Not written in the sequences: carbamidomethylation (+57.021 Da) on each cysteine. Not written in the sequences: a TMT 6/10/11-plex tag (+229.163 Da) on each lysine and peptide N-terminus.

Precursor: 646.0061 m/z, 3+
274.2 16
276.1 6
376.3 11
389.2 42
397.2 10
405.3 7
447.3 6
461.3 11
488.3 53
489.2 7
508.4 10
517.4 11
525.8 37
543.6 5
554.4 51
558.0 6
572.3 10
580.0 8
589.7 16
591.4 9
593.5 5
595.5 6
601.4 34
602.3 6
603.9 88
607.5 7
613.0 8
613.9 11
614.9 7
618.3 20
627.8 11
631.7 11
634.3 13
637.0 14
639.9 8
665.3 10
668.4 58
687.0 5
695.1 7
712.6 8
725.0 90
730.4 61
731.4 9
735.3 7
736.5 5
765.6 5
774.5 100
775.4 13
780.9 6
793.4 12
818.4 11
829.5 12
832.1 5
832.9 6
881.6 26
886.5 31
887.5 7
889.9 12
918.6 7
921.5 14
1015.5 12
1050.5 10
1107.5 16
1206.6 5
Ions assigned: 274.2 y2 +VR; 389.2 y3 +D; 488.3 y4 +V; 601.4 y5 +L; 730.4 y6 +E; 829.5 y7 +V; 886.5 y8 +G; 1015.5 y9 +E; 508.4 y9++; 572.3 y10++ +Q; 517.4 b3 +GMV; 793.4 b5 +EF; 397.2 b5++; 921.5 b6 +Q; 461.3 b6++; 1050.5 b7 +E; 525.8 b7++; 1107.5 b8 +G; 554.4 b8++; 1206.6 b9 +V; 603.9 b9++; 668.4 b10++ +E; 725.0 b11++ +L; 774.5 b12++ +V; 832.1 b13++ +D; 881.6 b14++ +V; 637.0 y11-H2O++; 618.3 a4; 602.3 y5 iso1; 731.4 y6 iso1; 887.5 y8 iso1
Peptide: GMVEFQEGVELVDVR (confidence 0.99)
Intensity explained: 77%; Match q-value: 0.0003

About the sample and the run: The origin of the sample is Homo sapiens. Digestion: trypsin. MS/MS on Orbitrap Fusion Lumos, fragmentation by CID. Low-resolution MS/MS; allow 0.5 m/z on fragment masses.